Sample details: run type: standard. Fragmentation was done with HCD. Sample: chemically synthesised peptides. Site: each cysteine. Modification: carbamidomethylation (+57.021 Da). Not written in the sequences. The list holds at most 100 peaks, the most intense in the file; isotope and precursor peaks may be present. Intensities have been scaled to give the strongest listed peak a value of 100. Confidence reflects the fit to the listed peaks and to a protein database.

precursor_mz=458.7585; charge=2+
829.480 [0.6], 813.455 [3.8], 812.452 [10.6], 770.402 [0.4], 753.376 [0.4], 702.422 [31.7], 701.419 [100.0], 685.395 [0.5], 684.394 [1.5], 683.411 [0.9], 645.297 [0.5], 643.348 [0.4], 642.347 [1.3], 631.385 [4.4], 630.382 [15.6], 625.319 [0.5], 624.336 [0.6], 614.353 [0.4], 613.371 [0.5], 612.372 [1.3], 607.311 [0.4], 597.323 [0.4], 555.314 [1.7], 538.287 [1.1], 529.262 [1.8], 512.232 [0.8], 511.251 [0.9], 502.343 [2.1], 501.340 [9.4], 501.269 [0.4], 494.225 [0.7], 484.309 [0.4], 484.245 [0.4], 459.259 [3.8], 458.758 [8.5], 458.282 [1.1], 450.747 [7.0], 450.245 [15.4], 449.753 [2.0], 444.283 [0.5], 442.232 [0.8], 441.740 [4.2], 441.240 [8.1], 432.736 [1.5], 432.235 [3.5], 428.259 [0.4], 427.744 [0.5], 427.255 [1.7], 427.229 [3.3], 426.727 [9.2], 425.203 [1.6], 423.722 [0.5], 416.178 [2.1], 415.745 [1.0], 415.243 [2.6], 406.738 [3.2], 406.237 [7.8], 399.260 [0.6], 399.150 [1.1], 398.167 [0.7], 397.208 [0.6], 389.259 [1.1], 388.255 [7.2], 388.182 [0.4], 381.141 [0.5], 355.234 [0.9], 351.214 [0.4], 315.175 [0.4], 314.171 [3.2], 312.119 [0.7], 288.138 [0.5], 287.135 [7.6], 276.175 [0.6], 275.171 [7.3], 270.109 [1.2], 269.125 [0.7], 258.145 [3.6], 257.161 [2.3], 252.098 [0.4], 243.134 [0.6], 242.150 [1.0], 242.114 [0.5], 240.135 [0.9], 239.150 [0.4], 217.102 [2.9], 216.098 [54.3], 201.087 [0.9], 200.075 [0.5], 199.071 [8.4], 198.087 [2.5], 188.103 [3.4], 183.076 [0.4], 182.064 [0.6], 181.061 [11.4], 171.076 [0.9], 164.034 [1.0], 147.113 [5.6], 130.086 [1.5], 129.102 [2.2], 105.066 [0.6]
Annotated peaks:
147.113 → y1 +K
275.171 → y2 +Q
388.255 → y3 +L
501.340 → y4 +L
630.382 → y5 +E
701.419 → y6 +A
351.214 → y6^2+
829.480 → y7 +Q
415.243 → y7^2+
216.098 → b2 +SQ
287.135 → b3 +A
416.178 → b4 +E
529.262 → b5 +L
642.347 → b6 +L
770.402 → b7 +Q
129.102 → y1-H2O
130.086 → y1-NH3
257.161 → y2-H2O
258.145 → y2-NH3
484.309 → y4-NH3
612.372 → y5-H2O
683.411 → y6-H2O
684.394 → y6-NH3
812.452 → y7-NH3
406.237 → y7-H2O^2+
198.087 → b2-H2O
199.071 → b2-NH3
269.125 → b3-H2O
270.109 → b3-NH3
398.167 → b4-H2O
399.150 → b4-NH3
511.251 → b5-H2O
512.232 → b5-NH3
624.336 → b6-H2O
625.319 → b6-NH3
753.376 → b7-NH3
188.103 → a2
388.182 → a4
501.269 → a5
614.353 → a6
449.753 → parent-H2O^2+
450.245 → parent-NH3^2+
458.758 → parent^2+
183.076 → int(AE-H2O)
201.087 → int(AE)
242.150 → int(LQ)
243.134 → int(EL)
314.171 → int(AEL)
355.234 → int(LLQ)
427.255 → int(AELL)
442.232 → int(QAEL)
200.075 → b2-NH3 isotope
217.102 → b2 isotope
276.175 → y2 isotope
288.138 → b3 isotope
315.175 → int(AEL) isotope
389.259 → y3 isotope
406.738 → y7-H2O^2+ isotope
415.745 → y7^2+ isotope
428.259 → int(AELL) isotope
450.747 → parent-NH3^2+ isotope
459.259 → parent^2+ isotope
502.343 → y4 isotope
613.371 → y5-H2O isotope
631.385 → y5 isotope
643.348 → b6 isotope
685.395 → y6-NH3 isotope
702.422 → y6 isotope
813.455 → y7-NH3 isotope
Peptide: SQAELLQK
ID confidence: 99%
Modified residues: none
Elemental formula: C39H69N11O14
Theoretical neutral mass: 915.5025 Da
Precursor error: -0.1 ppm
Backbone bonds with an ion: 7 of 7
Neutral mass: 915.502 Da